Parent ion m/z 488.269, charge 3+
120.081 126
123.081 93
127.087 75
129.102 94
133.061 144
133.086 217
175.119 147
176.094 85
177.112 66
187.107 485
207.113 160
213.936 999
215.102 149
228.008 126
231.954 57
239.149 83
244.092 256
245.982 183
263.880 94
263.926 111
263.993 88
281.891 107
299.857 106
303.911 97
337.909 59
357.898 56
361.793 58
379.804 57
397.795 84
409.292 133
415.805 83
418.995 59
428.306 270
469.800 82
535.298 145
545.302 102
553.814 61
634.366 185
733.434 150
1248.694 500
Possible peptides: {"DVAAQFFKPQRR": "highly likely"}
Share of listed intensity explained: 25% | Backbone bonds with an ion: 3 of 11 | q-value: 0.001 | Source protein: Slr0001 protein (slr0001, Q55660) | Organism: Synechocystis sp. | Observed mass: 1461.785 Da | Residues whose order the peaks leave open: D1-V2, Q5-R11
Peak labels:
- imm. F, 120.081
- y1, 175.119
- a2, 187.107
- b2, 215.102
- y8-17^2+, 545.302
- y8^2+, 553.814
- y10, 1248.694

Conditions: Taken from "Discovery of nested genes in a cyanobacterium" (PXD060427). The sample originates from Synechocystis sp. PCC 6803. Sample conditions: strain: PCC 6803 wild type; material: cells; genotype: wild type carrying rhamnose-inducible FLAG-tagged protein plasmid; medium: CD medium, high-density cultivation; time: 24 h after rhamnose induction; extract: anti-FLAG co-immunoprecipitation eluate. Digest: trypsin. Source instrument: Q Exactive HF. Multiply charged fragments may be listed at their singly charged m/z, since the data were charge-deconvoluted.